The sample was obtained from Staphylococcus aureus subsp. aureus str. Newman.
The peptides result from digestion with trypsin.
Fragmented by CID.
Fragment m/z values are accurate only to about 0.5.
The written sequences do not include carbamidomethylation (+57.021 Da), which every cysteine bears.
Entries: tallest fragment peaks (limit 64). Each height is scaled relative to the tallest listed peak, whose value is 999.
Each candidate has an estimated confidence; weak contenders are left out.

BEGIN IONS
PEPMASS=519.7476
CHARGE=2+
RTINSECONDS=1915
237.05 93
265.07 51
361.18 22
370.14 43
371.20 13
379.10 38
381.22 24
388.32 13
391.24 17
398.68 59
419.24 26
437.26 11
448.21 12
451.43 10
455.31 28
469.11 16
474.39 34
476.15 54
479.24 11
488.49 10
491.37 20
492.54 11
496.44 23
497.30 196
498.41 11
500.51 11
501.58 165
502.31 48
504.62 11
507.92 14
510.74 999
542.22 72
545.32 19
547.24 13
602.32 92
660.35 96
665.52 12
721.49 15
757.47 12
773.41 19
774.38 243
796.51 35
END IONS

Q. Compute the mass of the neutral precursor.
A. That works out to 1037.481 Da: (m/z − 1.00728) × 2.

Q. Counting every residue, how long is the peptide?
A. 8 amino acid residues.

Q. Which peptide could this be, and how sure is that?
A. TYNYPQSR[Label:13C(6)15N(4)] [98%]

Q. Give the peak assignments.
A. {"237.05": "a2", "265.07": "b2", "361.18": "b3-H2O", "379.10": "b3", "497.30": "y4", "498.41": "y4 isotope", "510.74": "prec-H2O++", "542.22": "b4", "660.35": "y5", "774.38": "y6"}

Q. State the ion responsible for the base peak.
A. The peak at m/z 510.74 is the ion prec-H2O++, which here means the whole peptide after loss of water.

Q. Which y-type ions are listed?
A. y4, y5 and y6.

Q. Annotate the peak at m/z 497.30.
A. The signal at m/z 497.30 is annotated y4: the last 4 residues (PQSR), charge 1+.

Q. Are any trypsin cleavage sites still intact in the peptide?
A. Missed cleavages: none.